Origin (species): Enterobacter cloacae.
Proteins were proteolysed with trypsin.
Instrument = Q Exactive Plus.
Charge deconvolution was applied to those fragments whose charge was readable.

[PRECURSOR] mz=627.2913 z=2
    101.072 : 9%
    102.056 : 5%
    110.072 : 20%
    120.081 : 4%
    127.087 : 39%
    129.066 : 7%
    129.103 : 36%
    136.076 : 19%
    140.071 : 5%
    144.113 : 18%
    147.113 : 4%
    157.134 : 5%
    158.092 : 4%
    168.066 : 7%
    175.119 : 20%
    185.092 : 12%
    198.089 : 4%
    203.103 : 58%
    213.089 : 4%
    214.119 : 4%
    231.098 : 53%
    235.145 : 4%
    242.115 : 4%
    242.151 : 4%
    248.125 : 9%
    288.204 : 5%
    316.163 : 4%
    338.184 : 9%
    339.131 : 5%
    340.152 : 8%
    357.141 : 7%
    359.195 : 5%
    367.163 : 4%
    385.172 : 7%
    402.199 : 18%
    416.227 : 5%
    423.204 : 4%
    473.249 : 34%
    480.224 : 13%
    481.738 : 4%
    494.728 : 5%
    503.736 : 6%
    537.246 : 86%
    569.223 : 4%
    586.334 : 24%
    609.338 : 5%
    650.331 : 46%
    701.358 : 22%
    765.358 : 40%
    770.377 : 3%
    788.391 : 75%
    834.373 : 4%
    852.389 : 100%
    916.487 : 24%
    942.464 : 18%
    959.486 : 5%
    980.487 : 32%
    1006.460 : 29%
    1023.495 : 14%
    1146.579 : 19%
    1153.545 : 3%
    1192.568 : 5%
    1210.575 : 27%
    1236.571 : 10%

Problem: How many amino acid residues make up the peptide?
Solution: Peptide length = 11 residues.

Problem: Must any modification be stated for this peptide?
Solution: Yes, the peptide bears carbamylation on K3 and oxidation on M10.

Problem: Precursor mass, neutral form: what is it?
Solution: It comes to 1252.568 Da, via (m/z − 1.00728) × 2.

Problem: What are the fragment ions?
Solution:
175.12,y1+
423.20,y3+
480.22,y4+
537.25,y5+
650.33,y6+
765.36,y7+
852.39,y8+
1023.50,y9+
231.10,b2+
402.20,b3+
158.09,y1-NH3+
416.23,y4-CH4SO+
473.25,y5-CH4SO+
586.33,y6-CH4SO+
701.36,y7-CH4SO+
788.39,y8-CH4SO+
834.37,y8-H2O+
1006.46,y9-NH3+
503.74,y9-NH3++
213.09,b2-H2O+
385.17,b3-NH3+
203.10,a2+
102.06,immonium E

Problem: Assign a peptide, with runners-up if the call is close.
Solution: TEK[Carbamyl]SDLGGTM[Oxidation]R (0.90)

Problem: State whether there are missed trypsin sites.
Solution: It has none.

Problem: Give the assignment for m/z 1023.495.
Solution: That peak, m/z 1023.495, is y9+: the last 9 residues (KSDLGGTMR), charge 1+.

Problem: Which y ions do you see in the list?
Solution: y1, y3, y4, y5, y6, y7, y8 and y9.

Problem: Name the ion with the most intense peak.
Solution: At m/z 852.389 the ion is y8+, which denotes the last 8 residues (SDLGGTMR), charge 1+.